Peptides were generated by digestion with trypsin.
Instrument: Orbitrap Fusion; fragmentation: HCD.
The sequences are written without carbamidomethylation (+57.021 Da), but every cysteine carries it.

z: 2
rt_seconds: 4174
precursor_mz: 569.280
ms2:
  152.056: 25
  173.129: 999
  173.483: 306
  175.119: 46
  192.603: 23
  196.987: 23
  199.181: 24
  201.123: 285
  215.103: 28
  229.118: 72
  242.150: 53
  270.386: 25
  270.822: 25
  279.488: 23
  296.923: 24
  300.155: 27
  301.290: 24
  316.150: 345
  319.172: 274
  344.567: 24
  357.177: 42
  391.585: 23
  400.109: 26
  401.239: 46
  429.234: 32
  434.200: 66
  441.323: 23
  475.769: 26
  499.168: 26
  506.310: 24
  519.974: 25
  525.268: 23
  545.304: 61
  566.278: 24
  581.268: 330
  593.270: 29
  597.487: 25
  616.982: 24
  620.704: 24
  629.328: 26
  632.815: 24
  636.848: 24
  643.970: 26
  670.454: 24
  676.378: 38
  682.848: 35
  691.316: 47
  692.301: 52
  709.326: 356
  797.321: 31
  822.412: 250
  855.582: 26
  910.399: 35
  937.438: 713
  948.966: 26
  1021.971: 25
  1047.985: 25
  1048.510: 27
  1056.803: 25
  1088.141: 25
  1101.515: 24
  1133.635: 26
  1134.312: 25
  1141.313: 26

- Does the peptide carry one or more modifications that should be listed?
  No modifications to list.

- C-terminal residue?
  R (arginine).

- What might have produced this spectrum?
  SIDLQFDGSR
Certainty: firm, 99%
Next best: none

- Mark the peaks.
  a2 = 173.129, y8 = 937.438, y6 = 709.326, b3 = 316.150, y5 = 581.268, b2 = 201.123, y3 = 319.172, y7 = 822.412, internal ID = 229.118, y4 = 434.200, internal LQ = 242.150, y6-NH3 = 692.301, y6-H2O = 691.316, a4 = 401.239, y1 = 175.119, internal DLQ = 357.177, b4 = 429.234